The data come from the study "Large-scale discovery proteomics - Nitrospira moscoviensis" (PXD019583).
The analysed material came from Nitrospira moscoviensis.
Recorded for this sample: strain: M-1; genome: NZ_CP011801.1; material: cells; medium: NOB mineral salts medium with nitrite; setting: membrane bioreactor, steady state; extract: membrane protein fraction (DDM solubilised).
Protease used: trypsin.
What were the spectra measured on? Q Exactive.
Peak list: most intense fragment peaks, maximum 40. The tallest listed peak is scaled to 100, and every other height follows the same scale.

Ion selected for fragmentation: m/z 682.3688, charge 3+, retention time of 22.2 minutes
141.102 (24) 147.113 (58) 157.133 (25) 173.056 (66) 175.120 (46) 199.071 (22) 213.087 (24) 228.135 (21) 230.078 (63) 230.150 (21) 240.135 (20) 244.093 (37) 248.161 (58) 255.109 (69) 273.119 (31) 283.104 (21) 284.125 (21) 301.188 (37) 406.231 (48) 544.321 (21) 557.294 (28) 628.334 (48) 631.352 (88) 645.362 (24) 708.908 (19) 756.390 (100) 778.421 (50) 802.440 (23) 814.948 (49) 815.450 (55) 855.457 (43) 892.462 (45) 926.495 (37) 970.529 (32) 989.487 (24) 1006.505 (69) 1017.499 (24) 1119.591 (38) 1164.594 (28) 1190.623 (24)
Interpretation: KELDAAQVALNNFSSRPGK 99%
Calculated mass: 2044.0702 Da
Precursor mass error: +7.0 ppm
Bonds covered: 12 of 18
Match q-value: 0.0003
From protein: Putative dihem cytochrome c (NITMOv2_0741, A0A0K2G990)
Fragment annotation: 147.113: y(1) | 228.135: int(QV) | 230.150: a(2) | 240.135: b(2)-H2O | 301.188: y(3) | 544.321: y(5) | 557.294: b(5) | 628.334: b(6) | 631.352: y(6) | 756.390: b(7) | 778.421: y(7) | 855.457: b(8) | 892.462: y(8) | 926.495: b(9) | 989.487: y(9)-NH3 | 1006.505: y(9) | 1119.591: y(10) | 1190.623: y(11)